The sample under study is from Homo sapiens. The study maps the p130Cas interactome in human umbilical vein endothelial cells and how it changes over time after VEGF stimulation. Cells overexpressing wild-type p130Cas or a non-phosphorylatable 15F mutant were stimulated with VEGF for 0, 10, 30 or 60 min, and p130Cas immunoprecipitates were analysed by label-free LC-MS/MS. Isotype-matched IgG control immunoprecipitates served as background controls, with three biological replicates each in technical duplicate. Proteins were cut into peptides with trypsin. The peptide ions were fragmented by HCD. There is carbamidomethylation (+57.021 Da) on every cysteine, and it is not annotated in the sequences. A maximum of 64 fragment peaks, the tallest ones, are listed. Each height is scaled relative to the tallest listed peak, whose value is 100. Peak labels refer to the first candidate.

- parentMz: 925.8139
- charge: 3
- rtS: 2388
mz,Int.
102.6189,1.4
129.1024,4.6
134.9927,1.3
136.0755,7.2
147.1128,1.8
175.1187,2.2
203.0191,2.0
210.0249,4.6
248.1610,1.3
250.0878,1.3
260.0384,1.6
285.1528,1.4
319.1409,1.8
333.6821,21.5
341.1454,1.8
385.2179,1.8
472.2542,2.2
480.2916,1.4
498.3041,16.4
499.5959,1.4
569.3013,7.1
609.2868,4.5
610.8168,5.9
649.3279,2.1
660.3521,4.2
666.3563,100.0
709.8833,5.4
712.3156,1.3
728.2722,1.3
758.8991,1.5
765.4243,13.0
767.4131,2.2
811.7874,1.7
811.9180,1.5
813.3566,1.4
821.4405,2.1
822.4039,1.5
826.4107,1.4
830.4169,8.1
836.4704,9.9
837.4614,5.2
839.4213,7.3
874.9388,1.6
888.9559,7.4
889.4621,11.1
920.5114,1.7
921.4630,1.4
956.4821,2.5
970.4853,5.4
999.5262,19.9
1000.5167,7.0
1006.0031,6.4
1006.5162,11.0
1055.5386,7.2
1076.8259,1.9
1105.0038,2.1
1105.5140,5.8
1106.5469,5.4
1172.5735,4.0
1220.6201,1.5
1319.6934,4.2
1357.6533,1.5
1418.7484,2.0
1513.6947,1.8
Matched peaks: 175.1187 [y1 +R] | 472.2542 [y4 +PAE] | 569.3013 [y5 +P] | 285.1528 [y5(2+)] | 666.3563 [y6 +P] | 333.6821 [y6(2+)] | 765.4243 [y7 +V] | 836.4704 [y8 +A] | 999.5262 [y9 +Y] | 1357.6533 [y13] | 385.2179 [b3 +ERV] | 498.3041 [b4 +L] | 821.4405 [b7 +PPE] | 920.5114 [b8 +V] | 1220.6201 [b12] | 610.8168 [b12(2+)] | 1319.6934 [b13 +V] | 660.3521 [b13(2+)] | 1418.7484 [b14 +V] | 709.8833 [b14(2+)] | 839.4213 [b17(2+) +DSG] | 888.9559 [b18(2+) +V] | 970.4853 [b19(2+) +Y] | 1006.0031 [b20(2+) +A] | 1055.5386 [b21(2+) +V] | 649.3279 [y6-NH3] | 826.4107 [y17-H2O(2+)] | 480.2916 [b4-H2O] | 758.8991 [b15-NH3(2+)] | 830.4169 [b17-H2O(2+)] | 609.2868 [int PPEVAD] | 136.0755 [imm. Y] | 889.4621 [b18(2+) iso1]
Best candidate: ERVLPPEVADGGVVDSGVYAVPPPAER (firm, 99%)
Formula: C123H195N33O40
Theoretical neutral mass: 2774.4239 Da
Precursor mass error: -1.5 ppm
Matched intensity: 77%
Order taken from the database: E1-V3, P5-E7, A9-G12, D15-G17, P24-E26